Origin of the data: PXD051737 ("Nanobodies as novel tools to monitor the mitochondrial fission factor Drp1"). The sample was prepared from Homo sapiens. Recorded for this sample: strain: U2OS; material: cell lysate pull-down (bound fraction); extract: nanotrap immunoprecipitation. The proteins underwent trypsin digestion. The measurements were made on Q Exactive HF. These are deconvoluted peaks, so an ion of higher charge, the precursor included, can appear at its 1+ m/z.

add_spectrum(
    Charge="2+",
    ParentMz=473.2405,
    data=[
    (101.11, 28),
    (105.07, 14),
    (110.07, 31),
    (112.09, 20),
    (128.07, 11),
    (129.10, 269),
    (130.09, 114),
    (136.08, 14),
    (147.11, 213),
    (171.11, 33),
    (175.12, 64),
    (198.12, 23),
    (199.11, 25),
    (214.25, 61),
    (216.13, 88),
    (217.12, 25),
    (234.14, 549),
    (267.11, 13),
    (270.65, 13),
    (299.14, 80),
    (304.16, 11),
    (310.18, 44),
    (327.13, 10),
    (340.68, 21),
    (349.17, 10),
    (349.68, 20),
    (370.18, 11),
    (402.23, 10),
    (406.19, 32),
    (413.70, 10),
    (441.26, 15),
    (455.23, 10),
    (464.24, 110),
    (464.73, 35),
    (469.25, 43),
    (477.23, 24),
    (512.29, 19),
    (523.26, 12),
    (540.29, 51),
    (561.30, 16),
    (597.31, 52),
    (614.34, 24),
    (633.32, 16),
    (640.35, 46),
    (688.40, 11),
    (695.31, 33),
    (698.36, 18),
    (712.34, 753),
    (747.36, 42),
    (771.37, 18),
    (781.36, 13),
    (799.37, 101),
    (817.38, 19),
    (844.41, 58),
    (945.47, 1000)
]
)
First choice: [Acetyl]-RGNVAGDSK, 0.80
Interpreted peaks: 101.11 K immonium, 112.09 R-NH3 immonium, 129.10 y1-H2O, 130.09 y1-NH3, 147.11 y1, 171.11 VA internal, 216.13 y2-H2O, 217.12 y2-NH3, 234.14 y2, 270.65 b5++, 349.17 y3, 370.18 b3, 406.19 y4, 441.26 a4, 464.24 p-H2O++, 464.73 p-NH3++, 469.25 b4, 477.23 y5, 512.29 a5, 523.26 b5-NH3, 540.29 b5, 597.31 b6, 695.31 b7-NH3, 712.34 b7, 747.36 y8, 771.37 a8, 781.36 b8-H2O, 799.37 b8, 945.47 p